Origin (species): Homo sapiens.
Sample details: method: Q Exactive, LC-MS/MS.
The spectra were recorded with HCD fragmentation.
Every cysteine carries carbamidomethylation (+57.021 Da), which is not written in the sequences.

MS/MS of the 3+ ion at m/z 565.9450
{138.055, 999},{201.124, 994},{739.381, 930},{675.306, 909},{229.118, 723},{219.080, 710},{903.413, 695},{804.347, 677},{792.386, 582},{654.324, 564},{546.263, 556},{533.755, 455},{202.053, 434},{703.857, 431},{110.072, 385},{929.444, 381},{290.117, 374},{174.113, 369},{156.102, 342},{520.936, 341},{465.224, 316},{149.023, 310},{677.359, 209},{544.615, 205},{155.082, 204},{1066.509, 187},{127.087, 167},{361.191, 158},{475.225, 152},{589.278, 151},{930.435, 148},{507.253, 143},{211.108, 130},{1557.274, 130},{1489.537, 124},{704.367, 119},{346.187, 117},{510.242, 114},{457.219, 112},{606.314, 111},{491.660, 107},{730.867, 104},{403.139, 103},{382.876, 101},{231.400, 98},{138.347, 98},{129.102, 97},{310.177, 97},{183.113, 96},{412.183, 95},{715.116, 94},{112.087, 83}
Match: AM(+15.99)AVLQHHDAVSGTSR
How sure: secure, 99%
Theoretical neutral mass: 1694.8159 Da; Matched intensity: 41%; Species: Homo sapiens
Peak identities: 507.25 (y5) | 606.31 (y6) | 677.36 (y7) | 792.39 (y8) | 929.44 (y9) | 465.22 (y9 2+) | 1066.51 (y10) | 533.76 (y10 2+) | 654.32 (y12 2+) | 703.86 (y13 2+) | 739.38 (y14 2+) | 219.08 (b2) | 290.12 (b3) | 510.24 (b9 2+) | 589.28 (y11-NH3 2+) | 730.87 (y14-NH3 2+) | 155.08 (b2-CH4SO) | 544.62 (precursor-CH4SO 3+) | 110.07 (imm H) | 112.09 (imm R-NH3)